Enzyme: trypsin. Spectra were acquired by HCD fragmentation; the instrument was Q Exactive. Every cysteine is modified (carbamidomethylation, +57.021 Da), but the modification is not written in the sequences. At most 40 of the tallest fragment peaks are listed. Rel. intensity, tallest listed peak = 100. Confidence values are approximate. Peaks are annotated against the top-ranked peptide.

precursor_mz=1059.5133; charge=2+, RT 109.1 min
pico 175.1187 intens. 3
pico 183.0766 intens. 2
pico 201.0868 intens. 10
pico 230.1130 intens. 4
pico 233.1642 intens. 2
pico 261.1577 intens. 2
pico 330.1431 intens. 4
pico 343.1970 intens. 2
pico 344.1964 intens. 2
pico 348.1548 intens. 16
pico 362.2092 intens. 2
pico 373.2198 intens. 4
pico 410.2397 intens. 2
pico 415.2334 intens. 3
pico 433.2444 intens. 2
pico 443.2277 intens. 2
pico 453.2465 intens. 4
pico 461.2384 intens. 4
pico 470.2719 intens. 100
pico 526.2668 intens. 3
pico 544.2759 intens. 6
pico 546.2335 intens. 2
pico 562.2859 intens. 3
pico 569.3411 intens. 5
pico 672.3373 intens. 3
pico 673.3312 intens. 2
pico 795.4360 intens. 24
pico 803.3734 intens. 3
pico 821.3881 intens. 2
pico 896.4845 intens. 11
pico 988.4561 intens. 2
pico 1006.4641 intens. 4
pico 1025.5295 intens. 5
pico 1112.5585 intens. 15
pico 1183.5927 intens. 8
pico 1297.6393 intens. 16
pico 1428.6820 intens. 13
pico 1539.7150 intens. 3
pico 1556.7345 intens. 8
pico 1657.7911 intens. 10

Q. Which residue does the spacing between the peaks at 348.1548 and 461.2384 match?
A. The spacing of 113.0836 matches leucine or isoleucine (L/I), whose residue mass is 113.0841.

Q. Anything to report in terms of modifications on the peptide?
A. The answer is no.

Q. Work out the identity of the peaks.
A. {"y1": 175.1187, "b2-H2O": 183.0766, "b2": 201.0868, "int(TQ)": 230.1130, "int(FL-CO)": 233.1642, "int(FL)": 261.1577, "b3-H2O": 330.1431, "int(LTQ)": 343.1970, "int(FLT-H2O)": 344.1964, "b3": 348.1548, "int(FLT)": 362.2092, "y3": 373.2198, "a4": 433.2444, "b4-H2O": 443.2277, "y4-NH3": 453.2465, "b4": 461.2384, "y4": 470.2719, "b5-H2O": 544.2759, "b5": 562.2859, "y5": 569.3411, "b6-H2O": 672.3373, "y7": 795.4360, "b7-H2O": 803.3734, "b7": 821.3881, "y8": 896.4845, "b9-H2O": 988.4561, "b9": 1006.4641, "y9": 1025.5295, "y10": 1112.5585, "y11": 1183.5927, "y12": 1297.6393, "y13": 1428.6820, "y14-NH3": 1539.7150, "y14": 1556.7345, "y15": 1657.7911}

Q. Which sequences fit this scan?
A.
- EAFLTQMNASETPEVPPTR | 0.99